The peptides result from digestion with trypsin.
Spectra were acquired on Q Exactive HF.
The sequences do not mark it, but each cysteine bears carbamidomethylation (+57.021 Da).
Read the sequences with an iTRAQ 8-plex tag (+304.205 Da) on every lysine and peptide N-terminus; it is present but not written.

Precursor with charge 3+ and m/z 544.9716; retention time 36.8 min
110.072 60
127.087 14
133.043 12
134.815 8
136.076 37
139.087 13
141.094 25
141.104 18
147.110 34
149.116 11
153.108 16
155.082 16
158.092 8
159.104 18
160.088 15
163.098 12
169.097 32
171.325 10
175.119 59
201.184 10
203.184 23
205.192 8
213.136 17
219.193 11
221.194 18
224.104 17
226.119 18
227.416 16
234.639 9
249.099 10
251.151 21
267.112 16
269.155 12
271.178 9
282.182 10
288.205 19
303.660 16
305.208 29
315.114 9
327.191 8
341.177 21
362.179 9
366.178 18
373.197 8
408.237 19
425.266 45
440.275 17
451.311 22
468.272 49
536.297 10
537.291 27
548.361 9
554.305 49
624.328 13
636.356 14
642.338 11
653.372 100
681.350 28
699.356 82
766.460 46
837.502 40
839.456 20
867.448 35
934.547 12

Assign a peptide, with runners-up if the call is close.
YSSGPAIVEHLR, probability 0.99

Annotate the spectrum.
ion	m/z
y1	175.119
y2	288.205
y3	425.266
y3 2+	213.136
y4	554.305
y5	653.372
y5 2+	327.191
y6	766.460
y7	837.502
y8	934.547
b1	468.272
b3	642.338
b4	699.356
b6	867.448
y1-NH3	158.092
y2-NH3	271.178
y3-NH3	408.237
y4-H2O	536.297
y5-NH3	636.356
b2-H2O	537.291
b3-H2O	624.328
b4-H2O	681.350
a1	440.275
a6	839.456
internal GP-CO	127.087
internal GP	155.082
internal PA	169.097
internal GPA	226.119
internal HL	251.151
internal PAI	282.182
internal VEH	366.178
immonium H	110.072
immonium Y	136.076

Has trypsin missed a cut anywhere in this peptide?
No missed cleavages.